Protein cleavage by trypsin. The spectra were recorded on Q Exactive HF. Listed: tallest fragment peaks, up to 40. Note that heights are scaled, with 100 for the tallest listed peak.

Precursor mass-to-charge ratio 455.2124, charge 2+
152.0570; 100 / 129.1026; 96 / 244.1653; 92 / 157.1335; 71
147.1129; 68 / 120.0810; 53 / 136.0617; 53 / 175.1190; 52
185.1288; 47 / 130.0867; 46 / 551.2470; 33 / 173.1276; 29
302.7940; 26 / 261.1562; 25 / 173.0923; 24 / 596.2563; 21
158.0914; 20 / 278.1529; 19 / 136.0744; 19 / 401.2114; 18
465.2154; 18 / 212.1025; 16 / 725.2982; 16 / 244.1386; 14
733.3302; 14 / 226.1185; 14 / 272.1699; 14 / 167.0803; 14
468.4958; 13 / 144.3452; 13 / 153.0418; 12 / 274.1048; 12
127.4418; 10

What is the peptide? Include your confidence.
{"LAEMGM[Oxidation]NK": 0.90, "LAEM[Oxidation]GMNK": 0.10}
The doubt is over which residue is modified.

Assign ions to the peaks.
129.1026 y1-H2O | 157.1335 a2 | 147.1129 y1 | 185.1288 b2 | 130.0867 y1-NH3 | 261.1562 y2 | 596.2563 y5 | 465.2154 y4 | 725.2982 y6

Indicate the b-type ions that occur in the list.
b2.

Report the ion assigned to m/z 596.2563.
The peak at m/z 596.2563 belongs to y5, i.e. the last 5 residues (MGMNK), charge 1+.

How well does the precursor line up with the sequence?
Against the calculated m/z of 455.2121, the error is +0.7 ppm.

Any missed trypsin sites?
Count: 0.